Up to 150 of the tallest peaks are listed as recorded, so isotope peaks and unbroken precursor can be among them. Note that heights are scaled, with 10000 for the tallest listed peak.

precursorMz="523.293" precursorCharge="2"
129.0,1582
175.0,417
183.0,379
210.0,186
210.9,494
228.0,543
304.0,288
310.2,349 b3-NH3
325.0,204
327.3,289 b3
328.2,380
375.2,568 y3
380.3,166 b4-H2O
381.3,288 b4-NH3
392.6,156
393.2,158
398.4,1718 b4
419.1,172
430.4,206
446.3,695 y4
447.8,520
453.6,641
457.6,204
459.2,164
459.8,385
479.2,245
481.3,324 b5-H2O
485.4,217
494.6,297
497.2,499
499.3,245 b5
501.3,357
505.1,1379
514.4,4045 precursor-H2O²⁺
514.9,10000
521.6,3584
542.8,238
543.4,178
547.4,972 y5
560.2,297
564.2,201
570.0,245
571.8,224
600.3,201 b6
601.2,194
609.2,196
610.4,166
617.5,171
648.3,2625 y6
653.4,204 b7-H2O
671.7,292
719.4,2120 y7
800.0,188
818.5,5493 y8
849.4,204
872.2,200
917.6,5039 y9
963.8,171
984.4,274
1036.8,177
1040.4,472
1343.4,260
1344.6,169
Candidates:
#1 KVVATTAAER (prob. 99%)
PTMs: none
Formula: C44H80N14O15
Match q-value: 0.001
Protein: Cyclohex-1-ene-1-carbonyl-CoA dehydrogenase (bcd, A0A975BPD5)
Position in protein: 25-34
Taxon: Desulfonema magnum
Neutral mass: 1044.571 Da

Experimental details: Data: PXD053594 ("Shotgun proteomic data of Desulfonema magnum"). The sample originates from Desulfonema magnum str. Montpellier. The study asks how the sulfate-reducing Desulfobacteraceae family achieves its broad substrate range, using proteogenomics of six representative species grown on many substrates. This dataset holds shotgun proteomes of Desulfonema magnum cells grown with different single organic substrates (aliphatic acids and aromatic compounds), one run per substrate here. Sample conditions: material: cells; medium: succinate; extract: whole-cell lysate, in-solution tryptic digest (shotgun). Proteolytic enzyme: trypsin. Spectra from Bruker Daltonics amaZon series. Expect fragment mass errors of up to 0.5 m/z.